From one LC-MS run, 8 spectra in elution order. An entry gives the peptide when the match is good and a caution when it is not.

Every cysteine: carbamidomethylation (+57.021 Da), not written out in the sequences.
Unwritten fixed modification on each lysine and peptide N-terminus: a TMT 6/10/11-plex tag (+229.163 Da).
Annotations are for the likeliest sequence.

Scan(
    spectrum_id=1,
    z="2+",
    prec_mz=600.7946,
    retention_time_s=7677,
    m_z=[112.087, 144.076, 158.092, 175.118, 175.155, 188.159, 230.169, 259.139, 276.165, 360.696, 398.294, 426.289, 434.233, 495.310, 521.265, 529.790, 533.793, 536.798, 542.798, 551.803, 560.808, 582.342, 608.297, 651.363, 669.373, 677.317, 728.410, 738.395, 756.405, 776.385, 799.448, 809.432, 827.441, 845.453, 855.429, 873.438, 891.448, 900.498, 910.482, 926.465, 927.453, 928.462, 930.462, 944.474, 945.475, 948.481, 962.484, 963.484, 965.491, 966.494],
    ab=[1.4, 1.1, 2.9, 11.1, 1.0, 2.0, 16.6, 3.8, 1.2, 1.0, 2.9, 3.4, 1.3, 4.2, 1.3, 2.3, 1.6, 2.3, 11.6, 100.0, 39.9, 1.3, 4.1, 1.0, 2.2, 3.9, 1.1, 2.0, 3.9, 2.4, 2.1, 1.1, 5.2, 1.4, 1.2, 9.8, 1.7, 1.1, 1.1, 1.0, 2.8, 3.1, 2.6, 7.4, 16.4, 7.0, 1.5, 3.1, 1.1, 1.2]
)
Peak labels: none
Peptide call: no peptide assigned

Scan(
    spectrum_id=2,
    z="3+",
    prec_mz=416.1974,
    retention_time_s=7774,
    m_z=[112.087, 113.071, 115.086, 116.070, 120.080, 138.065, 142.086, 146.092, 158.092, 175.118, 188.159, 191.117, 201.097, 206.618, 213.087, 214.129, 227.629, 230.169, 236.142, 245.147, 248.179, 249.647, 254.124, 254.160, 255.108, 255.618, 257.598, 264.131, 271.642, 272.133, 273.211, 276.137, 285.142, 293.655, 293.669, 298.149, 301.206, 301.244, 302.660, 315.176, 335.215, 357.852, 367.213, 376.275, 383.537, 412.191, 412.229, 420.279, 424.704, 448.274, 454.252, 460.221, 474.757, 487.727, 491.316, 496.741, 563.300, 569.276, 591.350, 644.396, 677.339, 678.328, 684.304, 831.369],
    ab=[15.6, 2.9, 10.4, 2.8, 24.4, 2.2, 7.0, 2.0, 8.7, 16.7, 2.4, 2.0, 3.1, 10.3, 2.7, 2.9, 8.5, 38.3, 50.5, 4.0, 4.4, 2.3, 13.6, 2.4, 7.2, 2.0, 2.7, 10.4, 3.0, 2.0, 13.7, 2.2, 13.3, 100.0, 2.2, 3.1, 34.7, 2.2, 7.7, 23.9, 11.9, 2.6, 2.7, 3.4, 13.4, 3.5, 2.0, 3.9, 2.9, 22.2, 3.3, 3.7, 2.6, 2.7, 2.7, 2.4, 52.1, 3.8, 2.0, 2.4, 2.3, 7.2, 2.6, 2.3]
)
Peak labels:
175.118 → y1
301.206 → b1
448.274 → b2
563.300 → b3
678.328 → b4
158.092 → y1-NH3
315.176 → y3-H3PO4
236.142 → y4-H3PO4(2+)
293.655 → y5-H3PO4(2+)
424.704 → y7-H3PO4(2+)
273.211 → a1
420.279 → a2
383.537 → prec-H3PO4(3+)
214.129 → internal RG
272.133 → internal DR
112.087 → imm. R-NH3
120.080 → imm. F
230.169 → intact tag
Peptide call: AFDDRGT[+79.9663]R (leaning)

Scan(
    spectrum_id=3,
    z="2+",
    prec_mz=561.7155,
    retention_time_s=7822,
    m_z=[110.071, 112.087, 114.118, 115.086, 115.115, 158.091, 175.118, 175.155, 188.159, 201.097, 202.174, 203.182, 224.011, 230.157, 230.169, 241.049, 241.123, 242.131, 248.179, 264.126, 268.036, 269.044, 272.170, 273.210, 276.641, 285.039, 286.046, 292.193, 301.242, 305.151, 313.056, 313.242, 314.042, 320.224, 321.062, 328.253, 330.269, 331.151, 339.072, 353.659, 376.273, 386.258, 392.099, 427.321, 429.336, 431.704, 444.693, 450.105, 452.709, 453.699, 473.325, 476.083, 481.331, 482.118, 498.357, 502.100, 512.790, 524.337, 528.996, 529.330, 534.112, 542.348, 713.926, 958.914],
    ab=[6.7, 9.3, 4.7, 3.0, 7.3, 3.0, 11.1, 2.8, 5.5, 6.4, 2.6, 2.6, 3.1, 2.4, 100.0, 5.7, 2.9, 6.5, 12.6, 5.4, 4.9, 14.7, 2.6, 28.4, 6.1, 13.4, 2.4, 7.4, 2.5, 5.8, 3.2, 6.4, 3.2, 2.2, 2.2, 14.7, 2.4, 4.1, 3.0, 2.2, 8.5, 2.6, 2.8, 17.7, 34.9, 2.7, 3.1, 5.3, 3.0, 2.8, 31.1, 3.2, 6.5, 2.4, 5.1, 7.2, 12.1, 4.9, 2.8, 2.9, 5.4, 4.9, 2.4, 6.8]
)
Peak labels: none
Peptide call: no reliable match

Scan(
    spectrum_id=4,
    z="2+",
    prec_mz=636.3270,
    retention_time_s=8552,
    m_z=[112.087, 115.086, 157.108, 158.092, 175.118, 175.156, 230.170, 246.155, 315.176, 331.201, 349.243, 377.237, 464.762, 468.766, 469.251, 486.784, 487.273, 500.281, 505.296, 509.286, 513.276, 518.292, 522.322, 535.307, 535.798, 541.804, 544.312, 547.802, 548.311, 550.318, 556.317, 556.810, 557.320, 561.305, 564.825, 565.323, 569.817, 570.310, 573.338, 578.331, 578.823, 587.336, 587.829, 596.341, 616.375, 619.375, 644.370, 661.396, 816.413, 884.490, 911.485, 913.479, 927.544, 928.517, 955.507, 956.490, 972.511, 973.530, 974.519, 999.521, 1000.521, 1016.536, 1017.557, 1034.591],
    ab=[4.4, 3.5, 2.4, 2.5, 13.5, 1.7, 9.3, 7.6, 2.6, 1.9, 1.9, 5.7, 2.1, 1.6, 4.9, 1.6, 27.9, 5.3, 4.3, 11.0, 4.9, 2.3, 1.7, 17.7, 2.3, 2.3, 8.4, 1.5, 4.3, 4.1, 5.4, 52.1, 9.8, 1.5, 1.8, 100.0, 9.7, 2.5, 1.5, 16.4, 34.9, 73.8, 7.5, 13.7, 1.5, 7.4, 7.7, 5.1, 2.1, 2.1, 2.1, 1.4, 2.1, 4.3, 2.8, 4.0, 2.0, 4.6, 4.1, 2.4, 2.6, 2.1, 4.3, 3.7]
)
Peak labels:
175.118 → y1
246.155 → y2
377.237 → b1
505.296 → b2
661.396 → b3
157.108 → y1-H2O
158.092 → y1-NH3
315.176 → y3-H2O
513.276 → y5-H3PO4
644.370 → b3-NH3
928.517 → b6-H3PO4
464.762 → b6-H3PO4(2+)
500.281 → b7-H3PO4(2+)
349.243 → a1
587.336 → prec-H3PO4(2+)
112.087 → imm. R-NH3
230.170 → intact tag
Peptide call: FQRPT[+79.9663]SAR (tentative); alternatively FQRPTS[+79.9663]AR (tentative)
The fragments leave the site open.

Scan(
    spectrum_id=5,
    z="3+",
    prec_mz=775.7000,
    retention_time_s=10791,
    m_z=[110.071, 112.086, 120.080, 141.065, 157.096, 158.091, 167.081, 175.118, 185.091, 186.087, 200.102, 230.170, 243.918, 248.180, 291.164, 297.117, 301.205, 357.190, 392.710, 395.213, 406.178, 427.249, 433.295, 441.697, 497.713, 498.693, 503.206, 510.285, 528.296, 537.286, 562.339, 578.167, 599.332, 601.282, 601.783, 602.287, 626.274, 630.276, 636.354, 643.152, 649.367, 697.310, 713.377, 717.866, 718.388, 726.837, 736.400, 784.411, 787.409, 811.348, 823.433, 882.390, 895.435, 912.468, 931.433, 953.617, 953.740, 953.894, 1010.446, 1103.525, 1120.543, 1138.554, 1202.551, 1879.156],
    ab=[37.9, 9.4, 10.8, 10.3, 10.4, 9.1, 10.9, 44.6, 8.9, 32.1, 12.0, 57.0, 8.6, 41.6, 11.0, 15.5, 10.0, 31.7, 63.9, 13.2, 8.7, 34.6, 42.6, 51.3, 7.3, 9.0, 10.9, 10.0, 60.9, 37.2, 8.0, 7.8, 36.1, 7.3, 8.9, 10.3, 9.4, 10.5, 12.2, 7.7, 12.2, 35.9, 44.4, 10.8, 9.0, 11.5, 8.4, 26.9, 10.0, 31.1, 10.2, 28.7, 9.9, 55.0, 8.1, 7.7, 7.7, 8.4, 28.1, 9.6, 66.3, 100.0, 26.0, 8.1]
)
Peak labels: none
Peptide call: none found

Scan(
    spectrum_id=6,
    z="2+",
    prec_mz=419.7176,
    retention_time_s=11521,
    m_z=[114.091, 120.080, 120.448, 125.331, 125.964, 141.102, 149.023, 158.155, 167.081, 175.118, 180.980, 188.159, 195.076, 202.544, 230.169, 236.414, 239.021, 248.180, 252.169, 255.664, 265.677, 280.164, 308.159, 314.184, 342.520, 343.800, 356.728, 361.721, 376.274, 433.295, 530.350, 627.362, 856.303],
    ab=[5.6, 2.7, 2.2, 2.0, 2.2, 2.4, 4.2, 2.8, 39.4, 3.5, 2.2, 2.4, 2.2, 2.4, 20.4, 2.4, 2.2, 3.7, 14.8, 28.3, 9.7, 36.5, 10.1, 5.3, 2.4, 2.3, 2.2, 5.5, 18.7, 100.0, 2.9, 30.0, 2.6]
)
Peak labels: none
Peptide call: no peptide assigned

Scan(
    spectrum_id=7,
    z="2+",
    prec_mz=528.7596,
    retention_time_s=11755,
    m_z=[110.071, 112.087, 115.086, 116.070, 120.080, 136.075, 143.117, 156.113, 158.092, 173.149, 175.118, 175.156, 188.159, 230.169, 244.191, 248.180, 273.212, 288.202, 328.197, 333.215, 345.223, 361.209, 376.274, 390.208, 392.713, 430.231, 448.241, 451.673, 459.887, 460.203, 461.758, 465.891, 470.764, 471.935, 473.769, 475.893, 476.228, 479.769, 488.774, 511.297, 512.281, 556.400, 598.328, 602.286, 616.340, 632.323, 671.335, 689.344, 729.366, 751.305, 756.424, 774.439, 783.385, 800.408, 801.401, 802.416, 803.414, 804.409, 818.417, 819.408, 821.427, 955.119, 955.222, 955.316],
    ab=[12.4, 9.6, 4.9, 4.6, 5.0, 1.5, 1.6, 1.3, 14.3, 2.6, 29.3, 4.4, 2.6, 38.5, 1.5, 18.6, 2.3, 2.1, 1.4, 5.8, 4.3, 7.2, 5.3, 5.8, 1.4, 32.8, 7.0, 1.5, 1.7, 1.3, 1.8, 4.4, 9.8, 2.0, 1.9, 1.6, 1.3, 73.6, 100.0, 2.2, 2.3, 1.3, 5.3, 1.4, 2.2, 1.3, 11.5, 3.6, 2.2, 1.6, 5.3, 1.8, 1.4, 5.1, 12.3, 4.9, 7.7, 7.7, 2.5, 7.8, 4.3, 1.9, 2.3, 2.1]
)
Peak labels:
175.118 → y1
288.202 → y2
345.223 → y3
361.209 → b1
158.092 → y1-NH3
328.197 → y3-NH3
511.297 → y5-H2O
512.281 → y5-NH3
598.328 → y6-H3PO4
430.231 → b2-H3PO4
671.335 → b5-H3PO4
751.305 → b5-H2O
333.215 → a1
479.769 → prec-H3PO4(2+)
112.087 → imm. R-NH3
230.169 → intact tag
Peptide call: MS[+79.9663]PSGLR (tentative); alternatively MSPS[+79.9663]GLR (doubtful)
The fragments leave the site open.

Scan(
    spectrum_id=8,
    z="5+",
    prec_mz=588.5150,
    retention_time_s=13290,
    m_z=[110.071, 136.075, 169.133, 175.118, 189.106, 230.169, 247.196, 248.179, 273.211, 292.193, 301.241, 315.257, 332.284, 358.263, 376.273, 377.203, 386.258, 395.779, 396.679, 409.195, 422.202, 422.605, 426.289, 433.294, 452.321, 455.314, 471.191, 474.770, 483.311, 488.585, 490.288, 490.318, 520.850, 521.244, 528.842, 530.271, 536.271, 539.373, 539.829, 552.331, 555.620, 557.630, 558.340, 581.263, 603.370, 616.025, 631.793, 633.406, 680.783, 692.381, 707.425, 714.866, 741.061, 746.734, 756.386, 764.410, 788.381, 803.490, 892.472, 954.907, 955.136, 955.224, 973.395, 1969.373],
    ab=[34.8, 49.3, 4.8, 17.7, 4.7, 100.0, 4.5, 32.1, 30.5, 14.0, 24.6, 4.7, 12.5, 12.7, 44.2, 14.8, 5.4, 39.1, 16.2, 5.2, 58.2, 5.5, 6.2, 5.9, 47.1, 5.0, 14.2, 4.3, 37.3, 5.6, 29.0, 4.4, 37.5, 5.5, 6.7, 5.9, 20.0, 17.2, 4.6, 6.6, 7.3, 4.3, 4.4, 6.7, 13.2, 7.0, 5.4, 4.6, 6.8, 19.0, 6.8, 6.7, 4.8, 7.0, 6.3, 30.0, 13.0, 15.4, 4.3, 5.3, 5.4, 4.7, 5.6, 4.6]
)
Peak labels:
376.273 → y1
395.779 → y3(2+)
452.321 → y4(2+)
520.850 → y5(2+)
633.406 → y7(2+)
422.605 → y7(3+)
377.203 → b1
490.288 → b2
603.370 → b3
358.263 → y1-H2O
426.289 → b2-CH4SO
539.373 → b3-CH4SO
788.381 → b12-H3PO4(2+)
110.071 → imm. H
136.075 → imm. Y
230.169 → intact tag
Peptide call: M[+15.9949]LIYGGDERPDT[+79.9663]PQHIGKK (fairly confident)
Matched intensity: 47%; Bonds covered: 8 of 18

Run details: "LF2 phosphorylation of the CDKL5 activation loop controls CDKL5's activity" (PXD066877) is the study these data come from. Source species: Chlamydomonas reinhardtii. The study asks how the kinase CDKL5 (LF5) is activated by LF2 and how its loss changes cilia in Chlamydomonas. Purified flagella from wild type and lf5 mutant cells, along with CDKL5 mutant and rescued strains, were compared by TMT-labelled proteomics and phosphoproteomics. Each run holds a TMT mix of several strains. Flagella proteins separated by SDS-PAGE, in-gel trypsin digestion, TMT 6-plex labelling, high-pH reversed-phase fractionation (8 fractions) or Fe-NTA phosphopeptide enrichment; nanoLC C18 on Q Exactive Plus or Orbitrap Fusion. Enzymatic digestion was performed using trypsin. Fragmentation mode: HCD.